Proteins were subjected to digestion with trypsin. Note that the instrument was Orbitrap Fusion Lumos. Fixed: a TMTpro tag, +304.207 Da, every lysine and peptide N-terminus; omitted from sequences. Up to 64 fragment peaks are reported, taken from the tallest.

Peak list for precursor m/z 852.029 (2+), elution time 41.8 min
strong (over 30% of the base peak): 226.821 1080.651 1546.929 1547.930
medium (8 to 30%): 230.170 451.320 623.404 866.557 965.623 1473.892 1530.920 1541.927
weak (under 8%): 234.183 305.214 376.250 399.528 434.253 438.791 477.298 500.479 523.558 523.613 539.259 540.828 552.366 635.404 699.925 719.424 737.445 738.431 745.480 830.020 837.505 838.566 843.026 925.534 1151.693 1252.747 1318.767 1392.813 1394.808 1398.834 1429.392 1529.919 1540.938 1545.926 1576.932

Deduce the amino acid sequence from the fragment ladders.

Neutral mass 1702.043 Da (precursor m/z 852.029, 2+).

y-ion series, C-terminus onward, starting at 19.018 (water plus a proton):
y1 451.320: +432.302 = K(+304.21)
y2 552.366: +101.046 = T
y3 623.404: +71.038 = A
y4 738.431: +115.027 = D
y5 837.505: +99.074 = V
MH+ minus the last y ion: 865.55 = a gap that could be E + K(+304.21), after taking off the terminal +304.21

b ions: N-terminus first, starting mass one proton (1.007):
b1 434.253: +433.246 = E with the terminal +304.21
b2 866.557: +432.304 = K(+304.21)
b3 965.623: +99.066 = V
b4 1080.651: +115.028 = D
b5 1151.693: +71.042 = A
b6 1252.747: +101.054 = T
From the end of the b ladder to the whole peptide (MH+, less water): 432.29 = K(+304.21)

Peptide: EKVDATK | calculated mass: 1702.045 Da.

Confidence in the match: confident, 99%
Fragment matches: {"451.320": "y1", "552.366": "y2", "623.404": "y3", "738.431": "y4", "837.505": "y5", "635.404": "y6^2+", "434.253": "b1", "866.557": "b2", "965.623": "b3", "1080.651": "b4", "540.828": "b4^2+", "1151.693": "b5", "1252.747": "b6", "838.566": "a2", "843.026": "prec-H2O^2+", "305.214": "whole tag"}